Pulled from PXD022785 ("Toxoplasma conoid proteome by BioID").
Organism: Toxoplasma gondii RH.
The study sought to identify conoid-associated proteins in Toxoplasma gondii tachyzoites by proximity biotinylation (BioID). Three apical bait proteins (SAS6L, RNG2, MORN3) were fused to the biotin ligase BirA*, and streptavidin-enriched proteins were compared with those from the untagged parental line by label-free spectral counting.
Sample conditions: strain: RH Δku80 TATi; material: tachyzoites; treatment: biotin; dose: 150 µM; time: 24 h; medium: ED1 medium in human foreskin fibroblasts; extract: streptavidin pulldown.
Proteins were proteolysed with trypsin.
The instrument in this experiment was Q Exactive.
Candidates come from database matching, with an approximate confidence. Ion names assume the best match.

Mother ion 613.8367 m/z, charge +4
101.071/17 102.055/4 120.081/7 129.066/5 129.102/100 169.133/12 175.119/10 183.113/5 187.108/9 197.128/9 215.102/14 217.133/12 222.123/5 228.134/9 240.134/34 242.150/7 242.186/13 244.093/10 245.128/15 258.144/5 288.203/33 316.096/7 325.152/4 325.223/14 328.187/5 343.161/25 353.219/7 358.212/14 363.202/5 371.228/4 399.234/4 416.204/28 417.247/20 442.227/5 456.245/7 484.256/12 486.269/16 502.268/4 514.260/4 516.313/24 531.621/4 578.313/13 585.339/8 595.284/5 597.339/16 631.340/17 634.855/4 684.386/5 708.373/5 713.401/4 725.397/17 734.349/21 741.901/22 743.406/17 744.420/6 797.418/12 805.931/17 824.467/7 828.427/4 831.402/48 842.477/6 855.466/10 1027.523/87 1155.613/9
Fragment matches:
101.071,Q immonium
102.055,a1
120.081,F immonium
169.133,int. PV-CO
175.119,y1
187.108,int. DV-CO
197.128,int. PV
215.102,int. DV
217.133,int. PF-CO
228.134,int. QV
240.134,b2-H2O
242.150,int. LQ
242.186,int. IK
244.093,int. QD
245.128,int. PF
258.144,b2
288.203,y2
316.096,int. PCD
325.223,int. KPV
328.187,int. DVI
343.161,int. VQD
358.212,int. PFL
363.202,b6-H2O++
399.234,y3-H2O
416.204,y7++
417.247,y3
442.227,int. VQDV
456.245,int. QDVI
484.256,b4-H2O
486.269,int. PFLQ
502.268,b4
514.260,y9++
516.313,y4
578.313,y10++
585.339,int. PFLQV
597.339,b5-H2O
631.340,y5
634.855,y11++
684.386,y12++
713.401,b12++
725.397,b6-H2O
734.349,y6
741.901,y13++
743.406,b6
797.418,y14-NH3++
805.931,y14++
824.467,b7-H2O
831.402,y7
842.477,b7
855.466,y15++
1027.523,y9
1155.613,y10
Putative peptide: EKPFLQVQDVIKPVPCDVEIR
Est. probability: 0.99
Modified residues: none
Matched intensity: 83%
Cleavages seen: 16 of 20